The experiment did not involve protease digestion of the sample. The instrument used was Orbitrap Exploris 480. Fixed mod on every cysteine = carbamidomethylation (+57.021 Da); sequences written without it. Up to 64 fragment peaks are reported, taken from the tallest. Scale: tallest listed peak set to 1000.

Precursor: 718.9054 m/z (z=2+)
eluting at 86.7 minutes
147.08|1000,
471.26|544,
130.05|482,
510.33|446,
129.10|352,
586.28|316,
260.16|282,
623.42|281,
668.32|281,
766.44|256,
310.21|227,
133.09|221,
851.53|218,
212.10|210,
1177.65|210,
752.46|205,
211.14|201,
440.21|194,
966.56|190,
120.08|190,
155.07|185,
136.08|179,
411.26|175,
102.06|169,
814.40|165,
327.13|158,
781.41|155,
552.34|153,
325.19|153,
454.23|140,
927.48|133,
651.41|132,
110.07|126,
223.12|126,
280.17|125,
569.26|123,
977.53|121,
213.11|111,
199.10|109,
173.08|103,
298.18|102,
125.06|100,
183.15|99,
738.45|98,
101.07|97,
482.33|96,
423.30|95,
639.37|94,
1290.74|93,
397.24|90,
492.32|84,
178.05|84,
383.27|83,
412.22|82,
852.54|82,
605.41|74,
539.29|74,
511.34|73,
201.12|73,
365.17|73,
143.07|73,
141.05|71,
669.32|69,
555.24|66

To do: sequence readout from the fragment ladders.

Precursor neutral mass is 1435.796 Da (m/z 718.9054, charge state 2+).

From the C-terminus, the y series, with water plus one proton (19.018) as its origin:
y1 147.08: +128.06 = Q
y2 260.16: +113.08 = L/I
y4 471.26: +211.10 = possibly N + P
y5 586.28: +115.02 = D
y7 814.40: +228.12 = possibly D + L/I, or E + V
y8 927.48: +113.08 = L/I
Last y ion to whole peptide (MH+): 509.32 = residues left unassigned

b series, reading in from the N-terminus, initial value a proton (1.007):
b2 201.12: +200.11 = possibly L/I + S, or T + V
b3 298.18: +97.06 = P
b4 411.26: +113.08 = L/I
b5 510.33: +99.07 = V
b6 623.42: +113.09 = L/I
b7 752.46: +129.04 = E
b8 851.53: +99.07 = V
b9 966.56: +115.03 = D
b11 1177.65: +211.09 = possibly N + P
b12 1290.74: +113.09 = L/I
Gap from the last b ion to MH+ - H2O: 128.05 = Q

Partial sequence: (200.11 Da)PLVLEVD(211.09 Da)LQ. Any L could be I.

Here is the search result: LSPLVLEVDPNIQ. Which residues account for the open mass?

Gap 200.11 -> LS (200.116)
Gap 211.09 -> PN (211.096)
Its calculated mass is 1435.792 Da, and the precursor gives 1435.796.

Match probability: 99%
Labelled peaks: [(101.07, "imm Q"), (102.06, "imm E"), (130.05, "y1-17"), (147.08, "y1"), (183.15, "int PL-28"), (201.12, "b2"), (211.14, "int PL"), (212.10, "int PN"), (260.16, "y2"), (280.17, "b3-18"), (298.18, "b3"), (310.21, "int PLV"), (325.19, "int PNI"), (327.13, "int DPN"), (383.27, "a4"), (397.24, "int SPLV"), (411.26, "b4"), (423.30, "int PLVL"), (440.21, "int DPNI"), (454.23, "y4-17"), (471.26, "y4"), (482.33, "a5"), (492.32, "b5-18"), (510.33, "b5"), (552.34, "int PLVLE"), (569.26, "y5-17"), (586.28, "y5"), (605.41, "b6-18"), (623.42, "b6"), (651.41, "int PLVLEV"), (668.32, "y6-17"), (752.46, "b7"), (814.40, "y7"), (851.53, "b8"), (927.48, "y8"), (966.56, "b9"), (1177.65, "b11"), (1290.74, "b12")]